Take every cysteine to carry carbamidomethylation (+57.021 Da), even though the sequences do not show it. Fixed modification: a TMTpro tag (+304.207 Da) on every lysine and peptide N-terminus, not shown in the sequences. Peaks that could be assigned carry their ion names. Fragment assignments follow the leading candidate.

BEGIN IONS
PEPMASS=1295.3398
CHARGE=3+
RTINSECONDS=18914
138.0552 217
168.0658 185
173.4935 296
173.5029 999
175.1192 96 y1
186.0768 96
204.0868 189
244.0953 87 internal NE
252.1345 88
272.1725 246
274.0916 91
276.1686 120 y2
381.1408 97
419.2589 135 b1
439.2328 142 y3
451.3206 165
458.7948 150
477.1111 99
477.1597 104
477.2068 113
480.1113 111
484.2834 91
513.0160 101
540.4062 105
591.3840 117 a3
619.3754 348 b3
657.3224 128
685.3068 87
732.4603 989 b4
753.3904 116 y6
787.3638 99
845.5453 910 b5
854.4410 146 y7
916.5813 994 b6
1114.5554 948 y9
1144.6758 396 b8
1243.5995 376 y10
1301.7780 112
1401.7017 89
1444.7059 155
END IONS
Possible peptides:
- NSLLIAPMPTASTAQILGNNESIEPYTSNIYTR | high, 90%
Modified residues: only the fixed ones | Calculated monoisotopic mass: 3882.9998 Da | Precursor mass error: -0.6 ppm | Matched intensity: 58% | Protein match: Ribonucleoside-diphosphate reductase large subunit (Rrm1, P07742) | Organism: Mus musculus | Stretches of unproven order: S2-L3, P7-M8, P9-I23, P25-Y26, S28-I30

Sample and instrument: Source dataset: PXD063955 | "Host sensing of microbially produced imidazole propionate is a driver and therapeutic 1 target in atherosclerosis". The specimen is from Mus musculus. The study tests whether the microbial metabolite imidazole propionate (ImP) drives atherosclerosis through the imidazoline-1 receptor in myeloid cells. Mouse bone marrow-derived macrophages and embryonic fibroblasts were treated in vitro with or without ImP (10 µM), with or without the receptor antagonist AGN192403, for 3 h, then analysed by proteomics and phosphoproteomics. The digestion used trypsin. Setup: Orbitrap Fusion, HCD.